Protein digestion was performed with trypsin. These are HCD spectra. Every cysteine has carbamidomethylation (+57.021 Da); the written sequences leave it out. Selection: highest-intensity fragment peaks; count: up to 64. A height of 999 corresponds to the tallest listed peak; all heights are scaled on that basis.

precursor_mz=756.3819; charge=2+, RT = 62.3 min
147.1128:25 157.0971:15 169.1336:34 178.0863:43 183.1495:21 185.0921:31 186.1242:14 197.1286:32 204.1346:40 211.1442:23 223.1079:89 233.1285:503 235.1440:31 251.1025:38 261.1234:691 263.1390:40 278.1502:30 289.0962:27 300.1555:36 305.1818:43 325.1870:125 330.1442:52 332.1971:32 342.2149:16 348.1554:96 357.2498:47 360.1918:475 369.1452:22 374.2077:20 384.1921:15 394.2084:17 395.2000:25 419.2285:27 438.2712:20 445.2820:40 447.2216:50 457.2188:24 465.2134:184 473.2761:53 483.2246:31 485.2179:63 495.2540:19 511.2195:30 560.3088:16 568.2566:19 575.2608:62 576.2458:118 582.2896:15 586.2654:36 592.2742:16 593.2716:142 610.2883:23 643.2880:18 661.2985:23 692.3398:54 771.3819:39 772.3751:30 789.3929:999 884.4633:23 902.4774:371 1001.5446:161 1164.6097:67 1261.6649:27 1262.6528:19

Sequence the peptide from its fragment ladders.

With m/z 756.3819 and charge 2+, the precursor has a neutral mass of 1510.749 Da.

y ladder as read from the C-terminus, with water plus a proton (19.018) as the base:
y1 147.1128: +128.0950 = K
y2 204.1346: +57.0218 = G
y3 305.1818: +101.0472 = T
y4 465.2134: +160.0316 = C(+57.02)
y5 593.2716: +128.0582 = Q
y6 692.3398: +99.0682 = V
y7 789.3929: +97.0531 = P
y8 902.4774: +113.0845 = L/I
y9 1001.5446: +99.0672 = V
y10 1164.6097: +163.0651 = Y
y11 1261.6649: +97.0552 = P
The last y ion falls 250.09 short of MH+, which corresponds to a gap that fits S + Y (order open)

The b ladder begins at 1.007 (a proton) and is read from the N-terminus:
b2 251.1025: +250.0952 = a gap that fits S + Y (order open)
b3 348.1554: +97.0529 = P
b4 511.2195: +163.0641 = Y
b5 610.2883: +99.0688 = V

That gives {250.0952}PYVLPVQCTGK; these steps do not settle the rest. L = Leu or Ile.

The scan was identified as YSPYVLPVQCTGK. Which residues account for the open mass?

250.0952 = YS (calculated 250.095)
Total: 1510.749 Da calculated, 1510.749 Da from the precursor.

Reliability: 99%
Labelled peaks:
  147.1128 y1 +K
  204.1346 y2 +G
  305.1818 y3 +T
  465.2134 y4 +C
  593.2716 y5 +Q
  692.3398 y6 +V
  789.3929 y7 +P
  395.2000 y7²⁺
  902.4774 y8 +L
  1001.5446 y9 +V
  1164.6097 y10 +Y
  1261.6649 y11 +P
  251.1025 b2 +YS
  348.1554 b3 +P
  511.2195 b4 +Y
  610.2883 b5 +V
  186.1242 y2-H2O
  575.2608 y5-H2O
  576.2458 y5-NH3
  771.3819 y7-H2O
  884.4633 y8-H2O
  330.1442 b3-H2O
  592.2742 b5-H2O
  223.1079 a2
  483.2246 a4
  582.2896 a5
  157.0971 internal SP-CO
  169.1336 internal PV-CO
  183.1495 internal LP-CO
  185.0921 internal SP
  197.1286 internal PV
  211.1442 internal LP
  233.1285 internal PY-CO
  235.1440 internal YV-CO
  261.1234 internal PY
  263.1390 internal YV
  289.0962 internal QC
  325.1870 internal PVQ
  360.1918 internal PYV
  438.2712 internal LPVQ
  447.2216 internal SPYV
  473.2761 internal PYVL
  485.2179 internal PVQC
  586.2654 internal PVQCT
  643.2880 internal PVQCTG